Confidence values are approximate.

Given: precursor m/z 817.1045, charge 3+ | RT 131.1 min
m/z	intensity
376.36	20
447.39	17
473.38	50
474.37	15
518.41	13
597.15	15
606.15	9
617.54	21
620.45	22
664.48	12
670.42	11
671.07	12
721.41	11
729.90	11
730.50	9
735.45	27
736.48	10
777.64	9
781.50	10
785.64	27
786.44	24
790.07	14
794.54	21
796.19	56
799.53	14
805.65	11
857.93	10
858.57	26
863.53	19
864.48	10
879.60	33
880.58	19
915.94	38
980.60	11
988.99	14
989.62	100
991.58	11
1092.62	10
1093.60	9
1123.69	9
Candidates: {"[TMT6plex]-HLALSQPFSFTQQDM[Oxidation]PK[TMT6plex]": "99%"}
Calculated mass: 2448.2877 Da; Precursor error: +1.6 ppm; Share of listed intensity explained: 47%; Organism: Homo sapiens
Identified fragments:
376.36: y1
473.38: y2
620.45: y3
735.45: y4
863.53: y5
991.58: y6
1092.62: y7
664.48: b4
879.60: b6
1123.69: b8
606.15: b9(2+)
729.90: b11(2+)
857.93: b13(2+)
915.94: b14(2+)
988.99: b15(2+)
597.15: b9-H2O(2+)
670.42: b10-H2O(2+)
474.37: y2 13C
736.48: y4 13C
864.48: y5 13C
880.58: b6 13C

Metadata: Sampled organism(s): Homo sapiens. Conditions of this sample: run type: fraction series; strain: Jurkat; material: cells; health: T-cell acute lymphoblastic leukemia cell line; time: 4 hours; tmt channels: vehicle (DMSO) x3, ALV1 1 µM, ALV2 1 µM; fraction: 24. The protein sample was treated with trypsin for digestion. Fragment spectra were generated by CID and measured on Orbitrap Fusion Lumos. Fragment m/z values are accurate only to about 0.5.